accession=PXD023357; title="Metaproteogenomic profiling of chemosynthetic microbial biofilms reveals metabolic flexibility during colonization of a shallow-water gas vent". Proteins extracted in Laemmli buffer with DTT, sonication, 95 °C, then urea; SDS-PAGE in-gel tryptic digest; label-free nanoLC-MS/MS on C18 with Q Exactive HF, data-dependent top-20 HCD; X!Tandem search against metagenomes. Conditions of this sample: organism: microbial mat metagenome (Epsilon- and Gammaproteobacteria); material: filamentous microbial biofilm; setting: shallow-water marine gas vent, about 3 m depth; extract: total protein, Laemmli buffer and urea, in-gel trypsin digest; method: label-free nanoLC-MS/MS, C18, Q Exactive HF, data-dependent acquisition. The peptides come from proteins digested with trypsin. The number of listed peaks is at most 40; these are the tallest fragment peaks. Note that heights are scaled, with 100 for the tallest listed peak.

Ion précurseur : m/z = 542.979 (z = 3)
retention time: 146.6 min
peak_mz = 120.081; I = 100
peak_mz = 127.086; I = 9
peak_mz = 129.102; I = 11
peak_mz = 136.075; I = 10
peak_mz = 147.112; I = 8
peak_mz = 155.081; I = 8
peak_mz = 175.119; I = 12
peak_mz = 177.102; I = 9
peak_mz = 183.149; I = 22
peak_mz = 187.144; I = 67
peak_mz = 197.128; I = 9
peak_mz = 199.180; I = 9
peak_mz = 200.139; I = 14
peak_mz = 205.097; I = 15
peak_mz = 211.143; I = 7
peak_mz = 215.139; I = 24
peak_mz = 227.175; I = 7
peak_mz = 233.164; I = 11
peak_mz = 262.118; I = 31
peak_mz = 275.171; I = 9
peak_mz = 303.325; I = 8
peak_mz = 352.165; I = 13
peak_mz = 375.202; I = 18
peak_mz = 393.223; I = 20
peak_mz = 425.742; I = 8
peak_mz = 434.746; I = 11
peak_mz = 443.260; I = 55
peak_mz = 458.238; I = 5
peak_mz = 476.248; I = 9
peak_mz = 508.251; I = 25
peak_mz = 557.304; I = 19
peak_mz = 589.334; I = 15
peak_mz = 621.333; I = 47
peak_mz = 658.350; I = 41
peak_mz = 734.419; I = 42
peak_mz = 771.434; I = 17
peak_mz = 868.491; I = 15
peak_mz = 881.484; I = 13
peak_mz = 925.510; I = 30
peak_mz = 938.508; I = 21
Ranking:
1. TIFNLLGPLTNPAGAK, probability 99%
Chemical formula: C75H123N19O21
Explained intensity: 70%
Residues the ladder does not order: T1-I2, F3-N4, P12-A13, G14-A15
Fragment matches:
120.081 → imm F
187.144 → a2+
443.260 → y5+
658.350 → y7+
262.118 → int FN
925.510 → y10+
215.139 → b2+
183.149 → int PL-CO
557.304 → y6+
375.202 → int IFN
771.434 → y8+
868.491 → y9+
589.334 → b5+
200.139 → y2-H2O+
129.102 → y1-H2O+
434.746 → y9++
197.128 → b2-H2O+
127.086 → int GP-CO
199.180 → int LL-CO
476.248 → b4+
275.171 → y3+
147.112 → y1+
155.081 → int GP
425.742 → y9-H2O++
227.175 → int LL
211.143 → int PL
458.238 → b4-H2O+
Apparently also in the isolation window: FGFLLDAFR [z=2] - y1+ 175.119, b2+ 205.097, b3+ 352.165, y3+ 393.223, y4+ 508.251, y5+ 621.333, y6+ 734.419, y7+ 881.484, y8+ 938.508